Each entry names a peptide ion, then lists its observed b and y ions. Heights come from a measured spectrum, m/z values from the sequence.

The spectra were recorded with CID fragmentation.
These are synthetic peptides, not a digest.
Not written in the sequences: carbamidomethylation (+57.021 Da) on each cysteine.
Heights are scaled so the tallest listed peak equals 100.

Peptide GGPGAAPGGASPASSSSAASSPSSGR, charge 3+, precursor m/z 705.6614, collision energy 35
269.124(3) b(4)
295.648(5) y(6)++
319.172(2) y(3)
340.162(30) b(5)
374.683(2) y(8)++
406.204(4) y(4)
410.201(3) y(9)++
411.199(69) b(6)
453.717(4) y(10)++
497.233(3) y(11)++
503.257(96) y(5)
508.251(8) b(7)
540.749(3) y(12)++
565.273(4) b(8)
584.265(4) y(13)++
590.289(69) y(6)
619.784(6) y(14)++
622.294(8) b(9)
668.310(8) y(15)++
677.321(82) y(7)
693.331(90) b(10)
711.826(7) y(16)++
747.345(4) y(17)++
748.358(57) y(8)
775.856(2) y(18)++
780.363(16) b(11)
804.366(2) y(19)++
819.396(18) y(9)
852.893(100) y(20)++
877.416(2) b(12)
888.411(16) y(21)++
906.428(11) y(10)
923.930(3) y(22)++
948.453(14) b(13)
952.441(3) y(23)++
993.460(3) y(11)
1029.478(7) y(25)++
1035.485(4) b(14)
1080.492(1) y(12)
1122.517(2) b(15)
1167.524(2) y(13)
1209.549(3) b(16)
1238.561(1) y(14)
1296.582(2) b(17)
1367.619(2) b(18)

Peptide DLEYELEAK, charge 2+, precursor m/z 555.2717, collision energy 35
218.150(7) y(2)
229.118(37) b(2)
230.642(3) y(4)++
347.193(13) y(3)
358.161(26) b(3)
376.695(1) y(6)++
441.216(6) y(7)++
460.277(16) y(4)
497.758(3) y(8)++
521.224(10) b(4)
589.319(26) y(5)
650.267(9) b(5)
752.383(100) y(6)
763.351(10) b(6)
881.425(100) y(7)
892.393(10) b(7)
963.431(7) b(8)

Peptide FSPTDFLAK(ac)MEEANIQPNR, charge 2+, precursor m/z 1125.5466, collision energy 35
386.215(94) y(3)
433.208(2) b(4)
514.273(98) y(4)
548.235(5) b(5)
627.357(24) y(5)
695.304(4) b(6)
721.856(1) y(12)++
741.400(70) y(6)
808.388(14) b(7)
812.437(55) y(7)
851.933(4) y(14)++
879.425(15) b(8)
941.480(46) y(8)
1008.496(18) y(17)++
1049.530(38) b(9)
1052.012(6) y(18)++
1070.522(68) y(9)
1180.571(25) b(10)
1201.563(100) y(10)
1309.613(18) b(11)
1371.669(60) y(11)
1438.656(22) b(12)
1442.706(58) y(12)
1509.693(28) b(13)
1555.790(18) y(13)
1623.736(11) b(14)
1702.858(15) y(14)
1736.820(74) b(15)
1817.885(3) y(15)
1864.879(59) b(16)

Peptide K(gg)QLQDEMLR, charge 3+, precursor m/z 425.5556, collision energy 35
175.119(14) y(1)
186.106(2) b(2)++
210.125(5) y(3)++
242.648(18) b(3)++
274.647(6) y(4)++
288.203(44) y(2)
306.677(77) b(4)++
332.160(34) y(5)++
364.190(50) b(5)++
371.204(29) b(2)
396.189(11) y(6)++
419.243(100) y(3)
452.731(25) y(7)++
484.288(22) b(3)
494.232(23) b(7)++
516.761(2) y(8)++
548.286(33) y(4)
550.774(8) b(8)++
612.346(25) b(4)
663.313(100) y(5)
727.373(10) b(5)
791.372(3) y(6)
856.416(4) b(6)

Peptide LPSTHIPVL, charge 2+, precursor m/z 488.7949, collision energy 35
211.144(5) b(2)
231.170(3) y(2)
325.187(1) b(6)++
328.223(41) y(3)
373.713(13) b(7)++
383.727(1) y(7)++
423.248(100) b(8)++
432.253(53) y(8)++
441.307(6) y(4)
536.283(13) b(5)
649.367(57) b(6)
746.420(3) b(7)
766.446(10) y(7)
845.488(21) b(8)
863.499(6) y(8)